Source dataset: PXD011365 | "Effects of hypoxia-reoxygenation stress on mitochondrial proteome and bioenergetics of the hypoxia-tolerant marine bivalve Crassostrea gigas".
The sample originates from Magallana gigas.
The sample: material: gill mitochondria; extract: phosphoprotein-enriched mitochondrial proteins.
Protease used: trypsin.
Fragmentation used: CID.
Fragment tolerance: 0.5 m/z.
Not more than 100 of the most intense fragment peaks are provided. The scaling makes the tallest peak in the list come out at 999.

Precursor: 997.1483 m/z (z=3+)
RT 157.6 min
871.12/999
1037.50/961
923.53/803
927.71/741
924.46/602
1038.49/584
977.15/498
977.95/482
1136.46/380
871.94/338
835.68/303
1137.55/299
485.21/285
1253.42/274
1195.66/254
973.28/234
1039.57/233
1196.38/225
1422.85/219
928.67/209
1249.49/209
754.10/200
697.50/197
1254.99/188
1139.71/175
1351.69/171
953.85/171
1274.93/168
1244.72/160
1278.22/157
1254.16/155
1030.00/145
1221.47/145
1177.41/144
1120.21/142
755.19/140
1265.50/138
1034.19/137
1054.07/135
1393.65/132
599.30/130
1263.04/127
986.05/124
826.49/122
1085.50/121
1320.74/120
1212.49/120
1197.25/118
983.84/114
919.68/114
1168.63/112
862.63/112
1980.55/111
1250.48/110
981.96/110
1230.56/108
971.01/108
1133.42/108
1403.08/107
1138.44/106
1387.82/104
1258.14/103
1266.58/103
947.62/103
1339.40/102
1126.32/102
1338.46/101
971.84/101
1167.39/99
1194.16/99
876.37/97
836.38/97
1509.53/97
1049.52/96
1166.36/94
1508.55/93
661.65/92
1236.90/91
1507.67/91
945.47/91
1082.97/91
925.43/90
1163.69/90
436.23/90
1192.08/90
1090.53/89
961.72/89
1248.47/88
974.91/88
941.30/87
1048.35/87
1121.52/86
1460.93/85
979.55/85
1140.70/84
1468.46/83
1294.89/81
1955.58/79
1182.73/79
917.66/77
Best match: NAEAVGDSC(+57.02)MMVGALYALVNPAGVYFAAK
Certainty: 0.99
Alternatives: none
Theoretical neutral mass: 2988.4184 Da
Precursor mass error: +1.6 ppm
Intensity explained: 50%
Bonds covered: 16 of 28
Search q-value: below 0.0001
Neutral mass: 2988.423 Da
Marked peaks: {"436.23": "y4", "485.21": "b5", "599.30": "y5", "697.50": "b14^2", "754.10": "b15^2", "826.49": "y8", "835.68": "b16^2", "871.12": "b17^2", "923.53": "y9", "924.46": "y9 M+1", "927.71": "b18^2", "977.15": "b19^2", "1034.19": "b20^2", "1037.50": "y10", "1038.49": "y10 M+1", "1136.46": "y11", "1137.55": "y11 M+1", "1166.36": "b11", "1167.39": "y22^2", "1196.38": "b24^2", "1248.47": "b12-NH3", "1249.49": "y12", "1250.48": "y12 M+1", "1253.42": "y24^2", "1265.50": "b12", "1266.58": "b12 M+1", "1320.74": "y13", "1338.46": "y26^2", "1393.65": "b14 or y27-H2O^2", "1403.08": "y27^2"}